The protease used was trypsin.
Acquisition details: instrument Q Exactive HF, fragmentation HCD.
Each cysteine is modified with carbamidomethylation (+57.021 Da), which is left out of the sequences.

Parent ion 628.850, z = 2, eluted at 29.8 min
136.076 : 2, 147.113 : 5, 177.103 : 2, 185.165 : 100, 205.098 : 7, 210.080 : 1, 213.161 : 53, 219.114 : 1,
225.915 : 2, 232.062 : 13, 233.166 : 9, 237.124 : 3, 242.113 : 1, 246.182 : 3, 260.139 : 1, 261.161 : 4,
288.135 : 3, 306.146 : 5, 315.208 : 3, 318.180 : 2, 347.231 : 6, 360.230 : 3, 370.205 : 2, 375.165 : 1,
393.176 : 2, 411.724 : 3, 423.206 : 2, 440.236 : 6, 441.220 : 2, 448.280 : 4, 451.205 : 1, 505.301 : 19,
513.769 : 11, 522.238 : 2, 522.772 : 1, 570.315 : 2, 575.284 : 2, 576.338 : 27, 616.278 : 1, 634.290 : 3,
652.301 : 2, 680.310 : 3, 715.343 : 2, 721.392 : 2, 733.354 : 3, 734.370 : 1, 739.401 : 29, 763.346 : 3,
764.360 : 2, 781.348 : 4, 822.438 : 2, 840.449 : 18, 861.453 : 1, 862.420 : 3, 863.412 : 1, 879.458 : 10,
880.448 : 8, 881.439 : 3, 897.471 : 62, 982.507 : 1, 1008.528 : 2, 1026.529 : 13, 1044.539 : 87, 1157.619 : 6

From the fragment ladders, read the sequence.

In neutral form, the 2+ precursor at m/z 628.850 has a mass of 1255.685 Da.

Reading from the C-terminal end, the y series starts at water plus a proton (19.018):
y1 147.113: +128.095 = K
y2 246.182: +99.069 = V
y3 347.231: +101.049 = T
y4 448.280: +101.049 = T
y5 505.301: +57.021 = G
y6 576.338: +71.037 = A
y7 739.401: +163.063 = Y
y8 840.449: +101.048 = T
y9 897.471: +57.022 = G
y10 1044.539: +147.068 = F
y11 1157.619: +113.080 = L/I
Going from the last y ion to the whole peptide (MH+): 99.07 = V

b series | from N-terminus | start H+ (1.007):
b2 213.161: +212.154 = a gap consistent with L/I + V
b3 360.230: +147.069 = F

The peptide that matches is VLFGTYAGTTVK, with a calculated mass of 1255.681 Da. These steps cannot tell L from I.

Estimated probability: 99%
Fragment matches: a2 185.165 | y10 1044.539 | y9 897.471 | b2 213.161 | y7 739.401 | y6 576.338 | y5 505.301 | y8 840.449 | y10-H2O 1026.529 | y10-H2O^2 513.769 | y9-H2O 879.458 | int LF-CO 233.166 | y9-NH3 880.448 | int FG 205.098 | y11 1157.619 | y9-H2O^2 440.236 | y3 347.231 | y1 147.113 | int FGT 306.146 | int LF 261.161 | y4 448.280 | y8-H2O^2 411.724 | b3 360.230 | int FGT-H2O 288.135 | y2 246.182 | int FG-CO 177.103 | imm Y 136.076 | int GTYA 393.176 | int LFG 318.180 | y7^2 370.205 | y8-H2O 822.438 | y11-H2O^2 570.315 | y7-H2O 721.392 | y10^2 522.772